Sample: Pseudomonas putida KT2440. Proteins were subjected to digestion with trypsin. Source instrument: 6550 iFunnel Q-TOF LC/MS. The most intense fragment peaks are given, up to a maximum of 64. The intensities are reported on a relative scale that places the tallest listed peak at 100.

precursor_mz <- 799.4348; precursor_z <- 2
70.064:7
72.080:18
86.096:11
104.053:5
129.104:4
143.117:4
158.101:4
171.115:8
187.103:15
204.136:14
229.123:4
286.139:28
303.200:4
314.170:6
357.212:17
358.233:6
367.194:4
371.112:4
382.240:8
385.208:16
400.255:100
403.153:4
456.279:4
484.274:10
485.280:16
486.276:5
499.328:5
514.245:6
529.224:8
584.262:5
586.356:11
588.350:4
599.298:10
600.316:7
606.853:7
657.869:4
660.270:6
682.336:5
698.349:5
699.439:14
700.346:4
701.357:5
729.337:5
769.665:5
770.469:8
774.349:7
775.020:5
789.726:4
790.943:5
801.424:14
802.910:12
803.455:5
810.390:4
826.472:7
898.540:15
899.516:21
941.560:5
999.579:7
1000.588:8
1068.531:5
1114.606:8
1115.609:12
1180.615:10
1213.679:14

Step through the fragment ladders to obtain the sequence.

Neutral precursor mass: 1596.855 Da, from m/z 799.4348 at charge 2+.

The y series is read from the C-terminus and starts from water plus a proton (19.018):
y2 204.136: +185.118 = maybe G + K; order not shown
y3 303.200: +99.064 = V
y4 400.255: +97.055 = P
y5 499.328: +99.073 = V
y6 586.356: +87.028 = S
y7 699.439: +113.083 = L/I
y8 770.469: +71.030 = A
y ion 898.540: +128.071 = maybe Q, or A + G; order not shown
y ion 999.579: +101.039 = T
y ion 1114.606: +115.027 = D
y ion 1213.679: +99.073 = V
Between the last y ion and the whole peptide (MH+): 384.18 = a gap, not read here

Reading the b ions from the N-terminus, with a proton (1.007) as the start:
b2 171.115: +170.108 = maybe A + V, or G + L/I; order not shown
b3 286.139: +115.024 = D
b4 385.208: +99.069 = V
b5 484.274: +99.066 = V
b6 599.298: +115.024 = D
b7 700.346: +101.048 = T

Reading, N- to C-terminus: [170.108 Da]DVVDT[128.071 Da]ALSVPV[185.118 Da] (unresolved stretches are given as masses). Read L as L or I.

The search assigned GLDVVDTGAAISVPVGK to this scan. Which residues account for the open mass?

- GL: calculated 170.106, observed 170.108
- GA: calculated 128.059, observed 128.071
- GK: calculated 185.116, observed 185.118
Total: 1596.872 Da calculated, 1596.855 Da from the precursor.

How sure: 0.99
Labelled peaks: [(400.255, "y4"), (286.139, "b3"), (72.080, "immonium V"), (357.212, "a4"), (385.208, "b4"), (898.540, "y10"), (1213.679, "y13"), (699.439, "y7"), (204.136, "y2"), (1115.609, "y12 isotope"), (586.356, "y6"), (86.096, "immonium L/I"), (599.298, "b6"), (1180.615, "b13-H2O"), (484.274, "b5"), (770.469, "y8"), (1114.606, "y12"), (171.115, "b2"), (70.064, "immonium P"), (999.579, "y11"), (314.170, "int DVV"), (499.328, "y5"), (682.336, "b7-H2O"), (790.943, "prec-NH3++"), (303.200, "y3"), (143.117, "a2"), (367.194, "b4-H2O"), (700.346, "b7"), (810.390, "b9-H2O"), (456.279, "a5")]